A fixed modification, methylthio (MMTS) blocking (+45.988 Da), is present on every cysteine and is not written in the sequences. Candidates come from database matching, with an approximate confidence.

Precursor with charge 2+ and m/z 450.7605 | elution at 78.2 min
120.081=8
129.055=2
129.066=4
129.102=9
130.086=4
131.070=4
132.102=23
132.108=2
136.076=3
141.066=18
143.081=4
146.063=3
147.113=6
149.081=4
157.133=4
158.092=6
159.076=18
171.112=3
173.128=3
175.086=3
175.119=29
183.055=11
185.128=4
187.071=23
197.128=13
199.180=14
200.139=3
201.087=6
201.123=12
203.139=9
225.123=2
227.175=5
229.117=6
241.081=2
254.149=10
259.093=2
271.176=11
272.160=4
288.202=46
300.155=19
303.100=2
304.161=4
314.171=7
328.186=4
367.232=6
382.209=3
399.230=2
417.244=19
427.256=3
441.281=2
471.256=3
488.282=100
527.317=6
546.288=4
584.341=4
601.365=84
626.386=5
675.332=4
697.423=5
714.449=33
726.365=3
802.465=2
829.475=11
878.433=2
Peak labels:
mz,ion
175.119,y1
288.202,y2
417.244,y3
488.282,y4
601.365,y5
714.449,y6
829.475,y7
187.071,b2
300.155,b3
158.092,y1-NH3
271.176,y2-NH3
399.230,y3-H2O
471.256,y4-NH3
584.341,y5-NH3
697.423,y6-NH3
159.076,a2
272.160,a3
157.133,internal-LA-CO
185.128,internal-LA
199.180,internal-LL-CO
201.087,internal-AE
201.123,internal-DL-CO
227.175,internal-LL
229.117,internal-DL
314.171,internal-LAE
427.256,internal-LLAE
Possible peptides:
1) ADLLAEIR, very strong
Calculated mass: 899.5076 Da
Mass error: -1.3 ppm
Matched intensity: 70%
Bond coverage: 7 of 7
Source protein: C2 domain-containing protein (AXG93_879s1070, A0A176WS12)
Measured neutral mass: 899.506 Da
Residues whose order the peaks leave open: none

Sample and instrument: The origin of the sample is Marchantia polymorpha. Proteins were proteolysed with trypsin. Precursors were fragmented using HCD; instrument: Orbitrap Exploris 480.